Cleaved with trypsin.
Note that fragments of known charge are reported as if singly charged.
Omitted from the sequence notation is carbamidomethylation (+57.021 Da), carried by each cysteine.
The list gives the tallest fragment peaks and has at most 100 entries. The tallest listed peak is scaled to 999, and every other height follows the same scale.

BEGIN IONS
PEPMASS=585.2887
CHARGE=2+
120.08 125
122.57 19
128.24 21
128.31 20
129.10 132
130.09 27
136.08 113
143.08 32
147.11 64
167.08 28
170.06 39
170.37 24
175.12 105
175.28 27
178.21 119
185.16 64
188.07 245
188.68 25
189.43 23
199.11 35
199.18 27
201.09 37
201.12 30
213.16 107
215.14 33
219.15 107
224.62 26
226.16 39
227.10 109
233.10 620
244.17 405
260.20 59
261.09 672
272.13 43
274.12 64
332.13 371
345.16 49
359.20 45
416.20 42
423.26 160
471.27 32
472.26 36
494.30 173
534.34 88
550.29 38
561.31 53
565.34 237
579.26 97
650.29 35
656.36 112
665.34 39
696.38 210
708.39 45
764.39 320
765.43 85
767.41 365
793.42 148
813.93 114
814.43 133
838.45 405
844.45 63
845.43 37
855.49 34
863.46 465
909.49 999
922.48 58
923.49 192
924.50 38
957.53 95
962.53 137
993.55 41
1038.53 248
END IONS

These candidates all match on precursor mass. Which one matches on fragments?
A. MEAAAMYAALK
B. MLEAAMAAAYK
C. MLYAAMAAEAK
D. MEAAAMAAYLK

Choice D (MEAAAMAAYLK). Matched b and y ions per candidate: 10 for A, 2 for B, 2 for C and 12 for D.

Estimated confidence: 99%
Peak annotations: 129.10 y1-18; 130.09 y1-17; 136.08 imm Y; 143.08 internal-AA; 147.11 y1; 201.09 internal-EA; 233.10 a2; 260.20 y2; 261.09 b2; 272.13 internal-EAA; 274.12 internal-AAM; 332.13 b3; 345.16 internal-AAAM; 423.26 y3; 494.30 y4; 565.34 y5; 696.38 y6; 767.41 y7; 838.45 y8; 909.49 y9; 1038.53 y10